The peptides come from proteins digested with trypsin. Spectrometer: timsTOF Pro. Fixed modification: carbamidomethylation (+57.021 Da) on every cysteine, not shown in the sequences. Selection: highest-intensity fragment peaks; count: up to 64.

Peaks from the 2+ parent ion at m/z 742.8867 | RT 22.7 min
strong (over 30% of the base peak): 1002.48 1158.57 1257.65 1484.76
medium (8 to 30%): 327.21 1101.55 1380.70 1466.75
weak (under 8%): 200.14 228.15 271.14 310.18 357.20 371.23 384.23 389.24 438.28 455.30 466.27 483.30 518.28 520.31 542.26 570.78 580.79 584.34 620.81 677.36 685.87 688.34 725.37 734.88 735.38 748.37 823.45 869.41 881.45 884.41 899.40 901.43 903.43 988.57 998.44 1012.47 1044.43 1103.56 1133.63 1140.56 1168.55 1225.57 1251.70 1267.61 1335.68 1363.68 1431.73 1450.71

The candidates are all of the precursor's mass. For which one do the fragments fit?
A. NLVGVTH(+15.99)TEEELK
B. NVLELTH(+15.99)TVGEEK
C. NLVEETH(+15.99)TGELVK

A, NLVGVTH(+15.99)TEEELK. The b and y ions that match come to 14 for A, 4 for B and 4 for C.

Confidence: high
What each peak is: {"200.14": "a2", "310.18": "b3-NH3", "327.21": "b3", "371.23": "y3-H2O", "384.23": "b4", "389.24": "y3", "455.30": "a5", "466.27": "b5-NH3", "483.30": "b5", "518.28": "y4", "542.26": "y9-H2O²⁺", "570.78": "y10-H2O²⁺", "584.34": "b6", "620.81": "y11-NH3²⁺", "677.36": "y12-NH3²⁺", "685.87": "y12²⁺", "748.37": "y6", "884.41": "y7-NH3", "901.43": "y7", "1002.48": "y8", "1101.55": "y9", "1140.56": "y10-H2O", "1158.57": "y10", "1225.57": "b11", "1257.65": "y11", "1484.76": "prec"}